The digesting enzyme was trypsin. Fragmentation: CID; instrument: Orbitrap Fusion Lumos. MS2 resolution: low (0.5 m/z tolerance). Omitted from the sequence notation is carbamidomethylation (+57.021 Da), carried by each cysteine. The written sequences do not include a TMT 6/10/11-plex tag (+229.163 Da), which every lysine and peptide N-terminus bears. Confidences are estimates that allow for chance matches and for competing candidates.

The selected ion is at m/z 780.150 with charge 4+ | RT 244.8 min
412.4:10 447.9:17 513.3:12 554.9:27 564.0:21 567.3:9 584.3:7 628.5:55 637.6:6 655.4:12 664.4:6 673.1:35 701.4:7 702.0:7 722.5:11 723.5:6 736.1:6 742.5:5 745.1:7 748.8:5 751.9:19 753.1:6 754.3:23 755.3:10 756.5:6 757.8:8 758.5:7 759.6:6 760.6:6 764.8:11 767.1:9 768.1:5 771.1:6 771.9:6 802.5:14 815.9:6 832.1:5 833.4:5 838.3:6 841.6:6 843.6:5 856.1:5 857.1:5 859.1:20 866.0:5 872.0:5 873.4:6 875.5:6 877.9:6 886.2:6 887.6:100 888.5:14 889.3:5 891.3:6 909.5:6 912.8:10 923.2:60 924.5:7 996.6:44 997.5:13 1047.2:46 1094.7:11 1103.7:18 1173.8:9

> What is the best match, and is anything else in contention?
AGLLAVSALTFAGLCYFNYHDVGICR, probability 99%

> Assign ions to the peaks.
722.5 y11^2
802.5 y12^2
859.1 y13^2
887.6 y14^2
923.2 y15^2
996.6 y16^2
1047.2 y17^2
1103.7 y18^2
584.3 b4
655.4 b5
754.3 b6
841.6 b7
513.3 b9^2
564.0 b10^2
673.1 b12^2
757.8 b14^2
755.3 b6 iso1

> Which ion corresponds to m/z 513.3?
The identity of the m/z 513.3 peak is b9^2: the first 9 residues (AGLLAVSAL), charge 2+.

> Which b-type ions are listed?
b4, b5, b6, b7, b9, b10, b12 and b14.

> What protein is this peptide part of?
Succinate dehydrogenase [ubiquinone] cytochrome b small subunit, mitochondrial (Sdhd, Q6PCT8), residues 126 to 151.

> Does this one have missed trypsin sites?
No site was missed.